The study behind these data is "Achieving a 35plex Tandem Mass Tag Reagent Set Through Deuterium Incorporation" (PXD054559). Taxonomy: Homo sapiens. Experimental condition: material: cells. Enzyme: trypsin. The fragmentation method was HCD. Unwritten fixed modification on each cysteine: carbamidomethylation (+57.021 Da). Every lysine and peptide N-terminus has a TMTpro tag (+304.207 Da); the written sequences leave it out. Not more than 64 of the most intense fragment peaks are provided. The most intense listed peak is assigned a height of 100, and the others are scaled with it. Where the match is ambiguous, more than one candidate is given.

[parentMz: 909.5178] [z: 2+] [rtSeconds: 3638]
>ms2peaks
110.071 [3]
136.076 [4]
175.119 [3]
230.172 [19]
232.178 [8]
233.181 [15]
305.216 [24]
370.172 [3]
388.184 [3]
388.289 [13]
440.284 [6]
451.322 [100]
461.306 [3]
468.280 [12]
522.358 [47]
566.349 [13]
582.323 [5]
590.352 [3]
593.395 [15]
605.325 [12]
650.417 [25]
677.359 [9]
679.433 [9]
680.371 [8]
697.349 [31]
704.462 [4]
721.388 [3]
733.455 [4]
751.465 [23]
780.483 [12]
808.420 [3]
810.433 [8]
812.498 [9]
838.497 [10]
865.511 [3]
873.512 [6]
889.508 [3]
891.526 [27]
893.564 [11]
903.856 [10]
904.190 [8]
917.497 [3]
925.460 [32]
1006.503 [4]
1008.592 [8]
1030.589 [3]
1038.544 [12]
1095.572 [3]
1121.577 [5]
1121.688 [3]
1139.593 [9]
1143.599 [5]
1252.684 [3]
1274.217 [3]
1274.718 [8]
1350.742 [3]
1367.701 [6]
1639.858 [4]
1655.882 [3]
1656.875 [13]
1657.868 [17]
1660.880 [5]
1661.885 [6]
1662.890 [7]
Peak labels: 136.076 = imm Y, 305.216 = intact tag, 440.284 = a1, 451.322 = y1, 468.280 = b1, 566.349 = y2, 582.323 = b2, 679.433 = y3, 697.349 = b3, 780.483 = y4, 810.433 = b4, 893.564 = y5, 925.460 = b5, 1008.592 = y6, 1038.544 = b6, 1121.577 = b7-H2O, 1139.593 = b7, 1252.684 = b8, 1350.742 = y9, 1367.701 = b9
Match: YNDIDLTIDK
Match probability: 0.90
Other contenders: none
Modified residues: only the fixed ones
Elemental formula: C69[13C]14H134N14[15N]4O26
Calculated monoisotopic mass: 1817.0068 Da
Precursor error: +7.8 ppm
Matched intensity: 44%
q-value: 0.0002
Protein's organism: Homo sapiens
Neutral mass: 1817.021 Da